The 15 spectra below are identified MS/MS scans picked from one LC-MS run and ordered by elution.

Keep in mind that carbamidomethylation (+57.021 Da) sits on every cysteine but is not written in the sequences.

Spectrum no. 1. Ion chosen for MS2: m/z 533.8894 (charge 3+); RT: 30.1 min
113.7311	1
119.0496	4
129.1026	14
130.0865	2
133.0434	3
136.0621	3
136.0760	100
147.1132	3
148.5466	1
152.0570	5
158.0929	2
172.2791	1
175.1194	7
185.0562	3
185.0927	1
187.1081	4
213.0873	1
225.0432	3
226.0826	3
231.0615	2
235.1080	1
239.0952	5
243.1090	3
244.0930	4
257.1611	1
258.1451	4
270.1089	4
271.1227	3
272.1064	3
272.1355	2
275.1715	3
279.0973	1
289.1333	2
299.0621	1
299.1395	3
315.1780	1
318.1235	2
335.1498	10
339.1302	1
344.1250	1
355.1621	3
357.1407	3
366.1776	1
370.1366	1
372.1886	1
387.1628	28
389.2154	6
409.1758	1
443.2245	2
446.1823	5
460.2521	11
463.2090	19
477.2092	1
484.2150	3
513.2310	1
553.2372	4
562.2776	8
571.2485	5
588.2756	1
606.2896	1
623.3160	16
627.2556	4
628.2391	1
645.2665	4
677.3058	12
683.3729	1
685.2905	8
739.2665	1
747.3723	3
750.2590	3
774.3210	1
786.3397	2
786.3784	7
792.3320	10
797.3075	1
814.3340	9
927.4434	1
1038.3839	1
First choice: CKPDGSYDDVQCR, 98%
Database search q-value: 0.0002
Residues whose order the peaks leave open: C1-K2, P3-S6
Labelled peaks: {"133.04": "a1", "136.08": "immonium Y", "158.09": "y1-17", "175.12": "y1", "185.09": "PD-28 internal", "213.09": "PD internal", "231.06": "DD internal", "270.11": "PDG internal", "271.12": "b2-18", "272.11": "b2-17", "279.10": "YD internal", "289.13": "b2", "318.12": "y2-17", "335.15": "y2", "357.14": "PDGS internal", "446.18": "y3-17", "463.21": "y3", "562.28": "y4", "627.26": "b6-18", "628.24": "b6-17", "645.27": "b6", "677.31": "y5", "774.32": "y6-18", "792.33": "y6", "1038.38": "b9"}

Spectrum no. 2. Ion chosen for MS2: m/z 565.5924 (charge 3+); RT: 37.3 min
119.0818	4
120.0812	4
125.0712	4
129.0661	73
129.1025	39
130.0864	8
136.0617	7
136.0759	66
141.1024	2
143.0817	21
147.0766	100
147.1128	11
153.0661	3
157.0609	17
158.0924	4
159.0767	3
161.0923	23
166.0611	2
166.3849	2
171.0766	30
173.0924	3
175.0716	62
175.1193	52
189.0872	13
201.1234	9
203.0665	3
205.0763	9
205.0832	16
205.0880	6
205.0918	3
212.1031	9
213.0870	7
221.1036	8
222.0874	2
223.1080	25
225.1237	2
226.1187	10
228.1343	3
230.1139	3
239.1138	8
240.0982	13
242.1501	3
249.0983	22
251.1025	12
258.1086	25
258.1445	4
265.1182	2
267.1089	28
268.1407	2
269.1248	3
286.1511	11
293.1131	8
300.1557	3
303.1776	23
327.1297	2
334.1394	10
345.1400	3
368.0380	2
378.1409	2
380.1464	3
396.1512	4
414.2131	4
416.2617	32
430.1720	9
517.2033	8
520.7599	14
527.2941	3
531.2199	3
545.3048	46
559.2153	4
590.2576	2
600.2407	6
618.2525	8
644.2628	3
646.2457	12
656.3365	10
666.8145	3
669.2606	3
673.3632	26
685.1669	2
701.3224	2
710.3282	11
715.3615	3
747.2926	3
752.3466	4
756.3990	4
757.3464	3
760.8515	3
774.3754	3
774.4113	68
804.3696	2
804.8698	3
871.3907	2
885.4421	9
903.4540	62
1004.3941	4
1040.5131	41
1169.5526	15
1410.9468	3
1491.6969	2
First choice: SSTSYEHETQELQR, 99%
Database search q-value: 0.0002
Residues whose order the peaks leave open: none
Labelled peaks: {"136.08": "immonium Y", "147.08": "a2", "157.06": "b2-18", "158.09": "y1-17", "161.09": "ST-28 internal", "171.08": "ST-18 internal", "175.07": "b2", "175.12": "y1", "189.09": "ST internal", "212.10": "TQ-18 internal", "223.11": "SY-28 internal", "230.11": "TQ internal", "239.11": "EH-28 internal", "242.15": "LQ internal", "249.10": "EH-18 internal", "251.10": "SY internal", "258.11": "b3-18", "265.12": "YE-28 internal", "267.11": "EH internal", "286.15": "y2-17", "293.11": "YE internal", "303.18": "y2", "345.14": "b4-18", "378.14": "EHE-18 internal", "380.15": "SYE internal", "396.15": "EHE internal", "416.26": "y3", "430.17": "YEH internal", "517.20": "SYEH internal", "520.76": "y8^2", "527.29": "y4-18", "545.30": "y4", "559.22": "YEHE internal", "656.34": "y5-17", "666.81": "y10^2", "673.36": "y5", "701.32": "y11-18^2", "710.33": "y11^2", "752.35": "y12-17^2", "756.40": "y6-18", "760.85": "y12^2", "774.41": "y6", "804.37": "y13^2", "804.87": "y13^2+i", "885.44": "y7-18", "903.45": "y7", "1004.39": "b9-18", "1040.51": "y8", "1169.55": "y9"}

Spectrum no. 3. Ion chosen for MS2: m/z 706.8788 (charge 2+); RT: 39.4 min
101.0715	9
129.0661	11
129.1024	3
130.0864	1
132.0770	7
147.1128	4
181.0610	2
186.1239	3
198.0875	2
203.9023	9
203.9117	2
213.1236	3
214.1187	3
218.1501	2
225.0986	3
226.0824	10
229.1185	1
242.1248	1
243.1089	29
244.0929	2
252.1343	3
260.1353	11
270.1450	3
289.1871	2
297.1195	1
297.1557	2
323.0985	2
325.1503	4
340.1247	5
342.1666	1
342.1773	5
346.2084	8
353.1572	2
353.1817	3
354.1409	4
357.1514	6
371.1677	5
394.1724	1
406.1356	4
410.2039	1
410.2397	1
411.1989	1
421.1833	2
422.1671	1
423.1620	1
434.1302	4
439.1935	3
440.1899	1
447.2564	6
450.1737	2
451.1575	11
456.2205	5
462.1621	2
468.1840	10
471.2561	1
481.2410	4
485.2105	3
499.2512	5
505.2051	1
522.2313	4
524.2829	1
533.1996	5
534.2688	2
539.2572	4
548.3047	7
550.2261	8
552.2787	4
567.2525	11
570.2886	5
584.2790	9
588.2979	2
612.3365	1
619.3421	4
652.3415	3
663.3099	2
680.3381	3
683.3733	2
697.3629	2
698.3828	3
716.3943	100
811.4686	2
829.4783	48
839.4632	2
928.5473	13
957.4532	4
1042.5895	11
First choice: GANQNVIPATTGAAK, 99%
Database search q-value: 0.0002
Residues whose order the peaks leave open: G1-A2
Labelled peaks: {"101.07": "a2", "129.07": "b2", "129.10": "y1-18", "130.09": "y1-17", "147.11": "y1", "186.12": "NV-28 internal", "214.12": "NV internal", "218.15": "y2", "225.10": "b3-18", "226.08": "b3-17", "243.11": "b3", "252.13": "PAT-18 internal", "270.15": "PAT internal", "289.19": "y3", "342.18": "QNV internal", "346.21": "y4", "353.16": "b4-18", "354.14": "b4-17", "357.15": "NQN internal", "371.17": "b4", "447.26": "y5", "456.22": "NQNV internal", "468.18": "b5-17", "485.21": "b5", "499.25": "PATTGA internal", "548.30": "y6", "567.25": "b6-17", "584.28": "b6", "619.34": "y7", "680.34": "b7-17", "697.36": "b7", "698.38": "y8-18", "716.39": "y8", "811.47": "y9-18", "829.48": "y9", "928.55": "y10", "1042.59": "y11"}

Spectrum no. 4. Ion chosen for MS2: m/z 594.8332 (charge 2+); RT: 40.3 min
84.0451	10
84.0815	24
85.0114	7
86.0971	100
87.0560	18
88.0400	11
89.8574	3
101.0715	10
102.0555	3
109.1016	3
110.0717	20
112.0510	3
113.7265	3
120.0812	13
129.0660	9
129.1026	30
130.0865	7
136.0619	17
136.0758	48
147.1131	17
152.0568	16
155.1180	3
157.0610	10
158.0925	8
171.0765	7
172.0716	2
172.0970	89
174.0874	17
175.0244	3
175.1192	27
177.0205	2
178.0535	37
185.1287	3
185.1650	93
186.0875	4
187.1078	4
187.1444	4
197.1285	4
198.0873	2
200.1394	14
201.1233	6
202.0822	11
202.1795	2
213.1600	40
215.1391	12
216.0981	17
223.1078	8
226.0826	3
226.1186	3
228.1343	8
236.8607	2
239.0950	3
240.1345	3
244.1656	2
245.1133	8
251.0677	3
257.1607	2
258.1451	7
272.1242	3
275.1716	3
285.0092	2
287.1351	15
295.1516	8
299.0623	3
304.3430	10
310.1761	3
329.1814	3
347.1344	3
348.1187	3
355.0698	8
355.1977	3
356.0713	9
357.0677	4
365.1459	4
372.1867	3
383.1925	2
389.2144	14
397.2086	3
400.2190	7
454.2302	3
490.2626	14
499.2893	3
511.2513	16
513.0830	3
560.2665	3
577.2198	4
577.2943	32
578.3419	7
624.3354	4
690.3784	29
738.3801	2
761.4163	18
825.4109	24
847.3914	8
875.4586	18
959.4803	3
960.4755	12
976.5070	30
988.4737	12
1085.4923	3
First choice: VLTNALSTNQK, 99%
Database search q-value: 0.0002
Residues whose order the peaks leave open: V1-L2
Labelled peaks: {"84.05": "immonium Q-17", "84.08": "immonium K-17", "86.10": "immonium L/I", "87.06": "immonium N", "101.07": "immonium Q", "129.10": "y1-18", "130.09": "y1-17", "147.11": "y1", "185.17": "a2", "213.16": "b2", "257.16": "y2-18", "258.15": "y2-17", "275.17": "y2", "287.14": "TNA internal", "329.18": "LTN internal", "372.19": "y3-17", "389.21": "y3", "400.22": "LTNA internal", "490.26": "y4", "499.29": "b5", "560.27": "y5-17", "577.29": "y5", "690.38": "y6", "761.42": "y7", "875.46": "y8", "959.48": "y9-17", "976.51": "y9"}

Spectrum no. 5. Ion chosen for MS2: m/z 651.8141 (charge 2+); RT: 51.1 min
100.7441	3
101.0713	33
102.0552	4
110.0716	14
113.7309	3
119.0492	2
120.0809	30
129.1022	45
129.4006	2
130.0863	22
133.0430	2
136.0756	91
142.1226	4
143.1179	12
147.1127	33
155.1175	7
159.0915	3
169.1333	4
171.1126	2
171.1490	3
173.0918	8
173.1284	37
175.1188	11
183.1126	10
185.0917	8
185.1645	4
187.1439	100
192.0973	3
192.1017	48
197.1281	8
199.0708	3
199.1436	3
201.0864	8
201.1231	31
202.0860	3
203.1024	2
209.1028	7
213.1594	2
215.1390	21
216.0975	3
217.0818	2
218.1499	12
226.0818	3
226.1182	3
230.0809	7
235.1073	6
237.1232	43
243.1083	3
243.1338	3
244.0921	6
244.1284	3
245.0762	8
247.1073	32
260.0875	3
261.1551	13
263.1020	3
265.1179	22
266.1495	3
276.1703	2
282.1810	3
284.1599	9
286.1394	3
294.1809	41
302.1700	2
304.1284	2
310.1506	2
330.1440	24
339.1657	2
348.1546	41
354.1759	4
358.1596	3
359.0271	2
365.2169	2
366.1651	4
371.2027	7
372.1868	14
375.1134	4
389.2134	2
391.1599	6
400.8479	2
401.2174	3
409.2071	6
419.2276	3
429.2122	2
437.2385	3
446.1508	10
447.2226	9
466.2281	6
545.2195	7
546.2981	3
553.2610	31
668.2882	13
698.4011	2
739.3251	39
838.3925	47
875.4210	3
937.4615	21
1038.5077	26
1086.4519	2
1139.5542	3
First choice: YTTVVADSGDFK, 99%
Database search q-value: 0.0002
Residues whose order the peaks leave open: none
Labelled peaks: {"120.08": "immonium F", "129.10": "y1-18", "130.09": "y1-17", "136.08": "immonium Y", "143.12": "VA-28 internal", "147.11": "y1", "171.11": "VA internal", "171.15": "VV-28 internal", "173.13": "TV-28 internal", "183.11": "TV-18 internal", "185.09": "TT-18 internal", "199.14": "VV internal", "201.12": "TV internal", "203.10": "TT internal", "235.11": "DF-28 internal", "237.12": "a2", "247.11": "b2-18", "260.09": "DSG internal", "263.10": "DF internal", "265.12": "b2", "276.17": "y2-18", "284.16": "TTV-18 internal", "286.14": "VAD internal", "294.18": "y2", "302.17": "TTV internal", "348.15": "b3-18", "366.17": "b3", "375.11": "DSGD internal", "409.21": "y3", "447.22": "b4-18", "466.23": "y4", "553.26": "y5", "668.29": "y6", "739.33": "y7", "838.39": "y8", "937.46": "y9", "1038.51": "y10", "1139.55": "y11"}

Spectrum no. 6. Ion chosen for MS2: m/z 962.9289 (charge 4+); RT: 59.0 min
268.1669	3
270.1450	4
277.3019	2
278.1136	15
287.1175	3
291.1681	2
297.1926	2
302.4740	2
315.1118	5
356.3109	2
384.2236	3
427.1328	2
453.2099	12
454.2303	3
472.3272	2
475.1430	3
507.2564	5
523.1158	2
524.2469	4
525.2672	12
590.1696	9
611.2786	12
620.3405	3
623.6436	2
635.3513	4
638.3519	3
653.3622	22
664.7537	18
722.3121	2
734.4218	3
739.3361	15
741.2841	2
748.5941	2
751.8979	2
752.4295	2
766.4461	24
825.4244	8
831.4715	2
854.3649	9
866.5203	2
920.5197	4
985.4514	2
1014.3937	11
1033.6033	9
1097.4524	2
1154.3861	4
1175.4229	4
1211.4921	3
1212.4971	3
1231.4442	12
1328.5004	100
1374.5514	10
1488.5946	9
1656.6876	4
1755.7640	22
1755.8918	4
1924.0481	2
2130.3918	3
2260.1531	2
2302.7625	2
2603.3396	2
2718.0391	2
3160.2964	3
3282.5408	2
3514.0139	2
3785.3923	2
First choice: YNPVTHLCCNDNPAVKPASPTAIPGCCDQSAYDR, 90%
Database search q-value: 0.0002
Residues whose order the peaks leave open: Y1-N2, P3-L7, C9-D11, P13-A14, K16-I23, G25-C26, Y32-R34
Labelled peaks: {"268.17": "PAV internal", "270.15": "PTA internal", "278.11": "b2", "297.19": "KPA internal", "315.11": "PGC internal", "384.22": "KPAS internal", "453.21": "y3", "454.23": "PASPT internal", "475.14": "PGCC internal", "524.25": "y4", "525.27": "PASPTA internal", "590.17": "PGCCD internal", "611.28": "y5", "664.75": "y11^2", "722.31": "y6-17", "739.34": "y6", "825.42": "b7", "854.36": "y7", "985.45": "b8", "1014.39": "y8", "1231.44": "y10", "1328.50": "y11", "1374.55": "b11", "1488.59": "b12", "1656.69": "b14", "1755.76": "b15"}

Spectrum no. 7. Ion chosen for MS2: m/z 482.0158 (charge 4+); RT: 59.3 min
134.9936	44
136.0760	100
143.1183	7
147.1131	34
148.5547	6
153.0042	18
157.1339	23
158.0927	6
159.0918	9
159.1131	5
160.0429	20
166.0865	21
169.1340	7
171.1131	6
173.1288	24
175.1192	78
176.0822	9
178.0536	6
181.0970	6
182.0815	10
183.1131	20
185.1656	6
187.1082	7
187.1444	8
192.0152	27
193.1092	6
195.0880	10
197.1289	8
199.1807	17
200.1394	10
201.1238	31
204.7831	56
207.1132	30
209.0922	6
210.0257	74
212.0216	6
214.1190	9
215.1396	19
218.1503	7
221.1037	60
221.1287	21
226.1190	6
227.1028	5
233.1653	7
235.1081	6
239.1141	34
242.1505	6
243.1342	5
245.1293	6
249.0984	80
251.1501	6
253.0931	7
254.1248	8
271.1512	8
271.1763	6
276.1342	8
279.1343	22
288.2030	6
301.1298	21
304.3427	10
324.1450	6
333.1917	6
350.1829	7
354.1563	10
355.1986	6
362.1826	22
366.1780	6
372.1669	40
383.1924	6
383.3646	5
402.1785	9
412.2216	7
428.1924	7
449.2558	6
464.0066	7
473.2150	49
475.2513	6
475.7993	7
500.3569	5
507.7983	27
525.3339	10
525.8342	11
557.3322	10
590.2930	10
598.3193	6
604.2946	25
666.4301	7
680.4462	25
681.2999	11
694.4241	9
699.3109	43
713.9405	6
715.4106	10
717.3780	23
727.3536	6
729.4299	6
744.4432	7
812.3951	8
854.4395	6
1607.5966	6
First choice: AYHTPEIVNRPM[+15.9949]LVLR, 99%
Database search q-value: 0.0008
Residues whose order the peaks leave open: A1-Y2, P5-E6, N9-R10, P11-M12, L13-V14
Labelled peaks: {"136.08": "immonium Y", "158.09": "y1-17", "175.12": "y1", "207.11": "a2", "235.11": "b2", "271.18": "y2-17", "288.20": "y2", "354.16": "b3-18", "372.17": "b3", "402.18": "YHT internal", "473.22": "b4", "475.80": "y8-64^2", "500.36": "y4", "507.80": "y8^2", "525.33": "y9-64^2", "525.83": "y9-64^2+i", "557.33": "y9^2", "680.45": "y6-64", "681.30": "b6-18", "699.31": "b6", "744.44": "y6", "812.40": "b7"}

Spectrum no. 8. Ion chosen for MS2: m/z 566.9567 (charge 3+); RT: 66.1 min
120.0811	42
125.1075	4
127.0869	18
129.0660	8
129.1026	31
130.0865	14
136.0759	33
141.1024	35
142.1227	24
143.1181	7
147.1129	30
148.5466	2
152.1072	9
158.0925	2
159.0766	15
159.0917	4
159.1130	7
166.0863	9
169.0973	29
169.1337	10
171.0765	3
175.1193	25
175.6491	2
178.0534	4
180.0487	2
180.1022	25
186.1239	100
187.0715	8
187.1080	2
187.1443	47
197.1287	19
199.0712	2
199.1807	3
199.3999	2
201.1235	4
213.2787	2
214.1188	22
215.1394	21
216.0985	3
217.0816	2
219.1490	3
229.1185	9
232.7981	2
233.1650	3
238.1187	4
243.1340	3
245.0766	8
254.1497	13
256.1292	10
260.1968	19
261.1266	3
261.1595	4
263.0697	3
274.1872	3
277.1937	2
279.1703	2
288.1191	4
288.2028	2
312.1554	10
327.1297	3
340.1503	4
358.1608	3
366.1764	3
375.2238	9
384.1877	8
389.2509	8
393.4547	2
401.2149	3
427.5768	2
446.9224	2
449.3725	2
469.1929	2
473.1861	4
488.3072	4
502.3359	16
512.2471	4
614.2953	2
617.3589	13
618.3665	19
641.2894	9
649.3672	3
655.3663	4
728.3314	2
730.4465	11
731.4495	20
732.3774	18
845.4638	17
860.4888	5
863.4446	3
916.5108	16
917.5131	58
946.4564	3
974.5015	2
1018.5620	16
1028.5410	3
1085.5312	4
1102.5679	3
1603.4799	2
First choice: NVPASQQELDELDLK, 99%
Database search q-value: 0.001
Residues whose order the peaks leave open: N1-V2, P3-Q6, D10-E11
Labelled peaks: {"129.10": "y1-18", "130.09": "y1-17", "147.11": "y1", "186.12": "a2", "214.12": "b2", "238.12": "PAS-18 internal", "256.13": "PAS internal", "260.20": "y2", "340.15": "ELD-18 internal", "358.16": "ELD internal", "375.22": "y3", "384.19": "PASQ internal", "473.19": "DELD internal", "488.31": "y4", "512.25": "PASQQ internal", "641.29": "PASQQE internal", "732.38": "y6", "845.46": "y7", "974.50": "y8", "1085.53": "y9-17", "1102.57": "y9"}

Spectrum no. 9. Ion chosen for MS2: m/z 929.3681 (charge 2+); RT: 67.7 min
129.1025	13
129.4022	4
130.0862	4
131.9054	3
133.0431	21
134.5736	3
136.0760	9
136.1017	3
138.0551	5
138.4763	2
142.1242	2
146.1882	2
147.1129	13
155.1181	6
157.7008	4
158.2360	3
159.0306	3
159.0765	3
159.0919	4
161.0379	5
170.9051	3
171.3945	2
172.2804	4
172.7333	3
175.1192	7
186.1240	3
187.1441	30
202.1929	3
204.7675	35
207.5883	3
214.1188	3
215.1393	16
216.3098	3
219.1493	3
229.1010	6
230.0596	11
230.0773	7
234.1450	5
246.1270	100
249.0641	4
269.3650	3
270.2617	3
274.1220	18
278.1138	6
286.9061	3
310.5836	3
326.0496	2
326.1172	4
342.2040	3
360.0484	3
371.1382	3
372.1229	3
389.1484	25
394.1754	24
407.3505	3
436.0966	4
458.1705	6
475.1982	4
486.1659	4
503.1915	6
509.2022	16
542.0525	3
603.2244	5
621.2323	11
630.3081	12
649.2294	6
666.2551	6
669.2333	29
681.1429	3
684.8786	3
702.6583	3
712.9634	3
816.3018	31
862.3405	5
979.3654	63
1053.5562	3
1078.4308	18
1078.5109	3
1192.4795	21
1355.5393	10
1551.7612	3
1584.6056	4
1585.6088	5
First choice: CLDNYNVYFCDCSK, 99%
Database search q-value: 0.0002
Residues whose order the peaks leave open: C1-L2
Labelled peaks: {"129.10": "y1-18", "130.09": "y1-17", "133.04": "a1", "136.08": "immonium Y", "147.11": "y1", "186.12": "NV-28 internal", "214.12": "NV internal", "230.08": "DN internal", "234.15": "y2", "246.13": "a2", "274.12": "b2", "278.11": "NY internal", "371.14": "b3-18", "389.15": "b3", "394.18": "y3", "436.10": "CDC internal", "475.20": "a4", "486.17": "b4-17", "503.19": "b4", "509.20": "y4", "649.23": "b5-17", "666.26": "b5", "669.23": "y5", "816.30": "y6", "862.34": "b7-17", "979.37": "y7", "1078.43": "y8", "1192.48": "y9", "1355.54": "y10", "1584.61": "y12", "1585.61": "y12+i"}

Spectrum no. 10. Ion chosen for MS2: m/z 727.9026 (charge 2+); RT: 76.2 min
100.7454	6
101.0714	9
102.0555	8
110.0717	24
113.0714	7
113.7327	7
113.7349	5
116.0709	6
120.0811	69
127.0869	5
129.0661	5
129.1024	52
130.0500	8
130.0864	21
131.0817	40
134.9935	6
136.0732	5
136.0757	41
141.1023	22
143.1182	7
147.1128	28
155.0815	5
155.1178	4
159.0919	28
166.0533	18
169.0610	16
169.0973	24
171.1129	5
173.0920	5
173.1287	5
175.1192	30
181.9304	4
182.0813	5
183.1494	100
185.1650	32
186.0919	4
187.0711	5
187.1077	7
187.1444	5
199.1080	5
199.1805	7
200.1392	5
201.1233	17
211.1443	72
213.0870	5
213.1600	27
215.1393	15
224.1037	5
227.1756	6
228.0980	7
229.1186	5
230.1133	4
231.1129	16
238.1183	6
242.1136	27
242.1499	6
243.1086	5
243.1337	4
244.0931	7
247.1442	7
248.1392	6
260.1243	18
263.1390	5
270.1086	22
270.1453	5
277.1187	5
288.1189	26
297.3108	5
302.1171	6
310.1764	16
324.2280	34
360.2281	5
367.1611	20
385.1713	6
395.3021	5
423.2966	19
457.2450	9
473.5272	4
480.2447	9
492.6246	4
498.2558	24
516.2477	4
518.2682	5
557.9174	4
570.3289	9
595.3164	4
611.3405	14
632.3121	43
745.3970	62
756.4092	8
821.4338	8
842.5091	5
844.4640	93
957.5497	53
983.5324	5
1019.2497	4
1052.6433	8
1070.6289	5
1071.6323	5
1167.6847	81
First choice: [+42.0106]-SGTPLIVLNQNTR, 99%
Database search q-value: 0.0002
Residues whose order the peaks leave open: Q10-T12
Labelled peaks: {"101.07": "immonium Q", "102.06": "a1", "130.05": "b1", "169.06": "b2-18", "175.12": "y1", "187.07": "b2", "260.12": "a3", "270.11": "b3-18", "288.12": "b3", "324.23": "PLI internal", "367.16": "b4-18", "385.17": "b4", "423.30": "PLIV internal", "480.24": "b5-18", "498.26": "b5", "518.27": "y4", "611.34": "b6", "632.31": "y5", "745.40": "y6", "844.46": "y7", "957.55": "y8", "1070.63": "y9", "1071.63": "y9+i", "1167.68": "y10"}

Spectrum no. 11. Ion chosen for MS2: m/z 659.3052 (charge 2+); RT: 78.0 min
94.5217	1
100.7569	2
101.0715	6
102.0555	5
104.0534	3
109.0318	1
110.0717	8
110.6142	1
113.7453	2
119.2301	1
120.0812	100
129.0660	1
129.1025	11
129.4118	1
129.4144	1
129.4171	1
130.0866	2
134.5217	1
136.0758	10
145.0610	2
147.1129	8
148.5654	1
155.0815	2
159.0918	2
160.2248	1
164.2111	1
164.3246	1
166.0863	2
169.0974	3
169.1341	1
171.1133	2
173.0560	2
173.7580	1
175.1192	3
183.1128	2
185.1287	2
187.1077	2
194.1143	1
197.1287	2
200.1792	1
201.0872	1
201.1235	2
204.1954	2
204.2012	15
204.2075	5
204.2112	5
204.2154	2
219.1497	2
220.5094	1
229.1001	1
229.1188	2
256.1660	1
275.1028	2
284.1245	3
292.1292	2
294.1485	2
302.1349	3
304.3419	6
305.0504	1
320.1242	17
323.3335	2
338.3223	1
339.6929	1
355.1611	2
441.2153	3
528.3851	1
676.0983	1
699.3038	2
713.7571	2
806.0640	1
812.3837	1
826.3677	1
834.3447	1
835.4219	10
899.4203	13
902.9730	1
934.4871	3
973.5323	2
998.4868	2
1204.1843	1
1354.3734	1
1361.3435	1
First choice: DGFVSLEEFM[+15.9949]K, 99%
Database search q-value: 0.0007
Residues whose order the peaks leave open: D1-G2
Labelled peaks: {"102.06": "immonium E", "104.05": "immonium M", "120.08": "immonium F", "129.10": "y1-18", "130.09": "y1-17", "145.06": "a2", "147.11": "y1", "169.10": "VS-18 internal", "173.06": "b2", "183.11": "SL-18 internal", "187.11": "VS internal", "201.12": "SL internal", "292.13": "a3", "294.15": "y2", "320.12": "b3", "441.22": "y3", "699.30": "y5", "812.38": "y6", "835.42": "y7-64", "899.42": "y7", "934.49": "y8-64", "998.49": "y8"}

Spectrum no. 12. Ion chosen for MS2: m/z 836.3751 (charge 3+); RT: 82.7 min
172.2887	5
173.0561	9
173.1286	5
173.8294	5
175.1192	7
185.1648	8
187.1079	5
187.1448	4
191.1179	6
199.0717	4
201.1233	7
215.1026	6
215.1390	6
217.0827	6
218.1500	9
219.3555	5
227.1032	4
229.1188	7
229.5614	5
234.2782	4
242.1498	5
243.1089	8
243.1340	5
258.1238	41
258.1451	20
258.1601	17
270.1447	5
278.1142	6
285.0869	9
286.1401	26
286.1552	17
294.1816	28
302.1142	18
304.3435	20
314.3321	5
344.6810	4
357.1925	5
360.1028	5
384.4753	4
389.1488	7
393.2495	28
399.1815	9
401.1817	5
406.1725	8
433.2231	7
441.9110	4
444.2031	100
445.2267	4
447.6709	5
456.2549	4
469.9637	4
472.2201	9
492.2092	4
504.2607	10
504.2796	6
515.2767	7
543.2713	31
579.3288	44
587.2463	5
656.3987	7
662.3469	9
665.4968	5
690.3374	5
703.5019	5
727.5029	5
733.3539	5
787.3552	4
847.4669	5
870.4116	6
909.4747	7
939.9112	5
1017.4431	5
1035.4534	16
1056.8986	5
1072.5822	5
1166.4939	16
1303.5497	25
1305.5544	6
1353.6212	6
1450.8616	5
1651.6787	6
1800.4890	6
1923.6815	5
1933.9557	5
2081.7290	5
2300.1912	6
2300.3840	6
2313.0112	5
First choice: DGLWDVYNQIHMGNCAENTAAK, 90%
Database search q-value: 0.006
Residues whose order the peaks leave open: D1-G2, V6-I10, G13-E17, N18-A20, A21-K22
Labelled peaks: {"173.06": "b2", "187.11": "y4-17^2", "201.12": "y2-17", "218.15": "y2", "258.15": "a3", "286.14": "b3", "472.22": "b4", "504.28": "y5", "587.25": "b5", "1017.44": "y10-18", "1035.45": "y10", "1166.49": "y11", "1303.55": "y12"}

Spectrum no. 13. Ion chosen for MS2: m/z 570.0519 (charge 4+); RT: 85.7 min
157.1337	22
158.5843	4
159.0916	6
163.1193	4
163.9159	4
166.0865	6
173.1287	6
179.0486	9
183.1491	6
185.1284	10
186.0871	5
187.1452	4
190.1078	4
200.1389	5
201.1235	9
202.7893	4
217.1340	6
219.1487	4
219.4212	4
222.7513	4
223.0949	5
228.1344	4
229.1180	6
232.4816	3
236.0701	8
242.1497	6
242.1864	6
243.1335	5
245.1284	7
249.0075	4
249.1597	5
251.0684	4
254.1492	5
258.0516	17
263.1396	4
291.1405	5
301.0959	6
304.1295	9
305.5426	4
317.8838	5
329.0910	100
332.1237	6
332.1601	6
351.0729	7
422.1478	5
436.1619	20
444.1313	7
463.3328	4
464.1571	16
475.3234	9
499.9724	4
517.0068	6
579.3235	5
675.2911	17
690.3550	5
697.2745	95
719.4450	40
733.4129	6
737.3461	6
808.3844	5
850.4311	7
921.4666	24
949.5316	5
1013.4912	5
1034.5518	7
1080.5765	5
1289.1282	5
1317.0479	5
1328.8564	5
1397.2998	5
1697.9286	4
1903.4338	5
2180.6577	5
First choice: IAEVEHLELYMETPFSLKK, 90%
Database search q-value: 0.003
Residues whose order the peaks leave open: I1-A2, E3-E8, E12-T13, P14-F15, S16-K19
Labelled peaks: {"157.13": "a2", "185.13": "b2", "475.32": "y4", "719.45": "y6", "921.47": "b8", "949.53": "y8", "1034.55": "b9", "1080.58": "y9"}

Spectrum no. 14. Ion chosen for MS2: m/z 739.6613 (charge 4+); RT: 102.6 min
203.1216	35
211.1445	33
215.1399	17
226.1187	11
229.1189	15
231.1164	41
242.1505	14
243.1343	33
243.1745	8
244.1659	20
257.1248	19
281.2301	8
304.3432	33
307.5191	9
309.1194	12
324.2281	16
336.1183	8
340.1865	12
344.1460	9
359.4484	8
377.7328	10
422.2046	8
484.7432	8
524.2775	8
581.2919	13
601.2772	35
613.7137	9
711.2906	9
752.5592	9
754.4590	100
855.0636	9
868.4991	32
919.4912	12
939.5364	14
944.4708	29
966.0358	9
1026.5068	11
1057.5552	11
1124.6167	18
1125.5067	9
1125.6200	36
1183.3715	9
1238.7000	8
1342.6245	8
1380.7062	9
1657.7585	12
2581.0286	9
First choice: MVQQNPQSLPLLLQQLGQANPQLLQR, 90%
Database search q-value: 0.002
Residues whose order the peaks leave open: M1-V2, Q3-N5, P6-L9, P10-L16, G17-Q18, P21-R26
Labelled peaks: {"203.12": "a2", "231.12": "b2", "257.12": "GQA internal", "324.23": "LPL internal", "377.73": "y6^2", "601.28": "b5", "754.46": "y6", "868.50": "y7", "939.54": "y8", "1026.51": "b9", "1124.62": "y10"}

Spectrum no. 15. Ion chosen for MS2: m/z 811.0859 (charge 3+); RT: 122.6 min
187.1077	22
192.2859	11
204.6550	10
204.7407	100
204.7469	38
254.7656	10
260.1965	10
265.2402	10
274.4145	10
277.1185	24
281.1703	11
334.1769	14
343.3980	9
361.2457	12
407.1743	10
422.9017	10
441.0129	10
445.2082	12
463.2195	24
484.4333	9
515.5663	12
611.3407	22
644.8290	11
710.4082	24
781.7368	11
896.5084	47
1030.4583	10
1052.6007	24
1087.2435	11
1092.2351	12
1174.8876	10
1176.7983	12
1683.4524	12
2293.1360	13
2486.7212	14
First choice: SVFEVASSDLVNMGVSVVSYTIK, 90%
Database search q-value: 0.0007
Residues whose order the peaks leave open: S1-V2, V5-M13, G14-V15, S16-V17, S19-Y20, I22-K23
Labelled peaks: {"187.11": "b2", "260.20": "y2", "334.18": "b3", "361.25": "y3", "445.21": "b4-18", "463.22": "b4", "611.34": "y5", "710.41": "y6", "896.51": "y8", "1052.60": "y10"}

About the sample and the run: Protein cleavage by trypsin. MS used: Q Exactive.